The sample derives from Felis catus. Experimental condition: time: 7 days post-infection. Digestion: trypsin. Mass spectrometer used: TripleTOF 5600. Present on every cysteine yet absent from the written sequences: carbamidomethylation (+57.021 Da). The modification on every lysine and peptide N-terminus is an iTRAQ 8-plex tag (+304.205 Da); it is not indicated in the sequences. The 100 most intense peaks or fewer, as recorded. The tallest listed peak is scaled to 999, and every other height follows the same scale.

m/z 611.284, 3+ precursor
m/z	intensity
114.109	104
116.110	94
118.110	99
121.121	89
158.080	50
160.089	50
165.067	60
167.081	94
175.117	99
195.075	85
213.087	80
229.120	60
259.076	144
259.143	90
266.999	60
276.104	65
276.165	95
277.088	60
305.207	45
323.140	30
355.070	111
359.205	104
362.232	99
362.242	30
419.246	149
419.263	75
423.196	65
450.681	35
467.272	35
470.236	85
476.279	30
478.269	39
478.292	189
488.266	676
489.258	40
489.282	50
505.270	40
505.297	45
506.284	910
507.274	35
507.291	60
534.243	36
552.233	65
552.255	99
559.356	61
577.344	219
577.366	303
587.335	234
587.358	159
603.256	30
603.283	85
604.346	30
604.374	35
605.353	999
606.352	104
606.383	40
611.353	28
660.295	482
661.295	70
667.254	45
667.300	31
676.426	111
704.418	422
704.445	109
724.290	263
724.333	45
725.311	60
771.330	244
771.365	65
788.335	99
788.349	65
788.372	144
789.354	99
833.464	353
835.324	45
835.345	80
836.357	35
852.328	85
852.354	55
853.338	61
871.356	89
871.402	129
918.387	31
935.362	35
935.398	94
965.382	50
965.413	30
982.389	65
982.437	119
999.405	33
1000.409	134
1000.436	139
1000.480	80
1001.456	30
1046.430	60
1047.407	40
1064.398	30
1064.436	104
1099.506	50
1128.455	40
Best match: GGSVVEM[Oxidation]QGDEM[Oxidation]TR
Probability: 99%
Modifications: oxidation on M7 and oxidation on M12; Chemical formula: C65[13C]7H122N21[15N]O29S2; Explained intensity: 54%; Bonds covered: 12 of 13; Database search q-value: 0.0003; Organism: Felis catus; Precursor neutral mass: 1830.830 Da
Matched peaks:
y1	175.117
y2	276.165
y3	423.196
y4	552.255
y6	724.290
y7	852.354
y8	999.405
b1	362.232
b2	419.263
b3	506.284
b4	605.353
b5	704.418
b6	833.464
y2-NH3	259.143
y4-H2O	534.243
y6-CH4SO	660.295
y7-CH4SO	788.349
y7-NH3	835.324
b3-H2O	488.266
b4-H2O	587.335
a3	478.292
a5	676.426
reporter	114.109
reporter	116.110
reporter	118.110
reporter	121.121
b3 isotope	507.291
b4 isotope	606.352
y6-CH4SO isotope	661.295